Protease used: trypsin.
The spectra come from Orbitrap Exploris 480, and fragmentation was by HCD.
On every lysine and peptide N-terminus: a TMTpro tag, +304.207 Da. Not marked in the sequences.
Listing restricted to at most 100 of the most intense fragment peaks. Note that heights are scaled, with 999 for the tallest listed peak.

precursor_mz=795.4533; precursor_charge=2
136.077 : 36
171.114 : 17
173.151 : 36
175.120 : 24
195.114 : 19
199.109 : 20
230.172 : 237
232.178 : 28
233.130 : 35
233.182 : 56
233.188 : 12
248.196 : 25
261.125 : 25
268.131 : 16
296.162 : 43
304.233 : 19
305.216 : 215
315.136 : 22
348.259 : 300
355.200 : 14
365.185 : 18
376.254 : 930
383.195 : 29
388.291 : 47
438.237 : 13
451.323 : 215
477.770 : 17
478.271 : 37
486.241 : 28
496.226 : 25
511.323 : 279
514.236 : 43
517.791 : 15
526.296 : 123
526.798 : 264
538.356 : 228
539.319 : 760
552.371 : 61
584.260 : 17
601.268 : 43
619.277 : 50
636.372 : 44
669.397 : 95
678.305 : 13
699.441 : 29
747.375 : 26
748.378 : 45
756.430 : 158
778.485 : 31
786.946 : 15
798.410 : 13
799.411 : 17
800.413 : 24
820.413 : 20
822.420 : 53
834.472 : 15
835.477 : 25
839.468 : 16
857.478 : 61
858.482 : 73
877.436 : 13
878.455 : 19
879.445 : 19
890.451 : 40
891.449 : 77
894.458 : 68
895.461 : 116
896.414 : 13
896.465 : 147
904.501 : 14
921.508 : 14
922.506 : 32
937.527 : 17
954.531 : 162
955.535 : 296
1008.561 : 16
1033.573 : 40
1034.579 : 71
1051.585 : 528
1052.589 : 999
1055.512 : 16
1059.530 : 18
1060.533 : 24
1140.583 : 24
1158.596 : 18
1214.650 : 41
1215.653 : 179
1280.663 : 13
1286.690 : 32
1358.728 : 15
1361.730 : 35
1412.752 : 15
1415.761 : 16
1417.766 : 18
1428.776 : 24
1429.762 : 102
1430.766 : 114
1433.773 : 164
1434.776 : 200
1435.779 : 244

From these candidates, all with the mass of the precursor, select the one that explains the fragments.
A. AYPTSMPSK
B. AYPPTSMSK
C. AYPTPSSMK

Option B.

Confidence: 0.99
Peak assignments:
451.323 y1
538.356 y2
669.397 y3
756.430 y4
857.478 y5
954.531 y6
477.770 y6^2
1051.585 y7
526.296 y7^2
1214.650 y8
376.254 b1
539.319 b2
636.372 b3
834.472 b5
921.508 b6
839.468 y5-18
1033.573 y7-18
348.259 a1
511.323 a2
786.946 precursor-17^2
171.114 int(PT-28)
195.114 int(PP)
199.109 int(PT)
233.130 int(YP-28)
261.125 int(YP)
296.162 int(PPT)
383.195 int(PPTS)
514.236 int(PPTSM)
601.268 int(PPTSMS)
136.077 immonium Y
305.216 cleaved tag